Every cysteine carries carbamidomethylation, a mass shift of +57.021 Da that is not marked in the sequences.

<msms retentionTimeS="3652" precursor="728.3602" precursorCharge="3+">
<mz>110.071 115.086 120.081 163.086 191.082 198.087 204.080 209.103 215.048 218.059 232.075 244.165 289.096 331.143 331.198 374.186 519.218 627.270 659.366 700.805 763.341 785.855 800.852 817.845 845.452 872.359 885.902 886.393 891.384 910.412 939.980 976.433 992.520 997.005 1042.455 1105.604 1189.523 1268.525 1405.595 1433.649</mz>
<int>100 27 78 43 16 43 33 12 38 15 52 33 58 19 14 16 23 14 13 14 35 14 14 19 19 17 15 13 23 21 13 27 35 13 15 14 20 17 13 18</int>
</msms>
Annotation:
110.071	imm(H)
120.081	imm(F)
163.086	a_1
191.082	b_1
244.165	y_2
331.198	y_3
659.366	y_6
845.452	y_7
939.980	y_17²⁺
992.520	y_8
997.005	y_18²⁺
1105.604	y_9
Assignment: [+43.0058]-FNGGGHINHTIFWTNLSPK (prob. 0.40)
Neutral mass: 2182.059 Da

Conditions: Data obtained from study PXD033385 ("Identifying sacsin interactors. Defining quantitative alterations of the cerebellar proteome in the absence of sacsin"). The study covers Homo sapiens and Mus musculus. The enzyme used for digestion was trypsin. Fragmentation mode: HCD.